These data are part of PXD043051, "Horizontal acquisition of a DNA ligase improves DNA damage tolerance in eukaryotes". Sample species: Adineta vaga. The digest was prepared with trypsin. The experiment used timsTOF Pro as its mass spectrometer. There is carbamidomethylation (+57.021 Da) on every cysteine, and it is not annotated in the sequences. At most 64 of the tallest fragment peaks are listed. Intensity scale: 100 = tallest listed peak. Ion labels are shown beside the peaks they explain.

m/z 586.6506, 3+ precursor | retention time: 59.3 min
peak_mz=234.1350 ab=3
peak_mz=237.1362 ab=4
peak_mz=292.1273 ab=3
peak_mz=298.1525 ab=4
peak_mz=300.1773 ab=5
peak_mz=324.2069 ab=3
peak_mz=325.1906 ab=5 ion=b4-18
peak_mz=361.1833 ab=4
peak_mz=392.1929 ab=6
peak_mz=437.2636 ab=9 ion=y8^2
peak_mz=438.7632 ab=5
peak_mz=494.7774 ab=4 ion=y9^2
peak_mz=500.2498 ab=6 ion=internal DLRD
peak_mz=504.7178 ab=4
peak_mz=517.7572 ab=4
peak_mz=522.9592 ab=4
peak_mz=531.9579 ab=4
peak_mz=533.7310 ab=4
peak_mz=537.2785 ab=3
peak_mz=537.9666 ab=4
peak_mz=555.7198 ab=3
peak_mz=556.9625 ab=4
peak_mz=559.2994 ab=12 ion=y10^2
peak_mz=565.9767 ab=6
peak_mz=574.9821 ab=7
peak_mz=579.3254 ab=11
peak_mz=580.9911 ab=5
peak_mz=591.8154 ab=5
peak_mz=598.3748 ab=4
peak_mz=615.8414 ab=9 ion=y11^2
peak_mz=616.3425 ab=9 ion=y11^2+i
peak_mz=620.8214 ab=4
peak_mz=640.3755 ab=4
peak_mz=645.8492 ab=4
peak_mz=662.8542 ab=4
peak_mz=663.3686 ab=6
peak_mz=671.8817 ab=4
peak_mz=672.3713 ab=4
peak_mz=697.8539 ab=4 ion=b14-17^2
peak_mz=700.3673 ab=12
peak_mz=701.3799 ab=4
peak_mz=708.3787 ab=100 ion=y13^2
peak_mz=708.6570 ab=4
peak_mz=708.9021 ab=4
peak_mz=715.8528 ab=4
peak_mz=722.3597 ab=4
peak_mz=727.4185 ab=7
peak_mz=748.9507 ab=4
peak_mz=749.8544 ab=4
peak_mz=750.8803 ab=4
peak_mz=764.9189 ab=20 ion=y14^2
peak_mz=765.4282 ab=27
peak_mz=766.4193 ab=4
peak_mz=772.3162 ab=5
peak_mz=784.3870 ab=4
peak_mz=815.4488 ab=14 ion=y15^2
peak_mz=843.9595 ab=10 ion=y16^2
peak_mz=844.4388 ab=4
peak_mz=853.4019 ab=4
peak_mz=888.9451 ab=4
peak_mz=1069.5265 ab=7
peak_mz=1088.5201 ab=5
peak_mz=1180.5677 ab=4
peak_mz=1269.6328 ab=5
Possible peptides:
1. AGTLGQLEDLRDAALSK: firm, 99%
Modified residues: none
Molecular formula: C74H128N22O27
Monoisotopic mass: 1756.9319 Da
Mass error: -1.1 ppm
Bond coverage: 8 of 16
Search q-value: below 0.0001
Neutral mass: 1756.930 Da